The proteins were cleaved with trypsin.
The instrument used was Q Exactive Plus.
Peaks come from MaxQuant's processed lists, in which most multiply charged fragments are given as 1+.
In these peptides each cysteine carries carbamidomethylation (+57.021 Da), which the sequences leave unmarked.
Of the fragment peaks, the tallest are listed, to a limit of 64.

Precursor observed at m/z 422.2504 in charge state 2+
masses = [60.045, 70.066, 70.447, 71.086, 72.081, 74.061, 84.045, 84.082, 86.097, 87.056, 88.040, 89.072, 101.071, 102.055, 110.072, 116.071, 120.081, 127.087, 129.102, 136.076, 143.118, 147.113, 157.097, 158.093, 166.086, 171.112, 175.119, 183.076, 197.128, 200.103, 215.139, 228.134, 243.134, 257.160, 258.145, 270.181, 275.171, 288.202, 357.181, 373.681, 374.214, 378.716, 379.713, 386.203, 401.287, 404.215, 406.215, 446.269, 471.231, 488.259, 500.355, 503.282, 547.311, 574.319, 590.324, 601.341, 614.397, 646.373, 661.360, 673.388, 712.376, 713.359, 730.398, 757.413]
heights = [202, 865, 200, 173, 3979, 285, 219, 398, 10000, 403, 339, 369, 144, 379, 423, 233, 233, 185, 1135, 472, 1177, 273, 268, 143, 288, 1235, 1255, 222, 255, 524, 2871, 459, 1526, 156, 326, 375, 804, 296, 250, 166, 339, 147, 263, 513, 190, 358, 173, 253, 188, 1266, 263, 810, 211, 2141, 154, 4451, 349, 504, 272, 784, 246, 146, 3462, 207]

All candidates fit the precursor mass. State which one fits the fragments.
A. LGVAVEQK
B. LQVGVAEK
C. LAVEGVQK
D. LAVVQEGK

A fits best. The b and y ions that match come to 8 for A, 4 for B, 3 for C and 2 for D.

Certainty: secure
Fragment matches: y1 at 147.113; y2 at 275.171; y3 at 404.215; y4 at 503.282; y5 at 574.319; y6 at 673.388; b2 at 171.112; b3 at 270.181; y1-H2O at 129.102; y2-H2O at 257.160; y2-NH3 at 258.145; y3-H2O at 386.203; a2 at 143.118; int. GV at 157.097; int. GVA at 228.134; imm V at 72.081; imm E-H2O at 84.045; imm K-NH3 at 84.082; imm L/I at 86.097; imm Q at 101.071; imm E at 102.055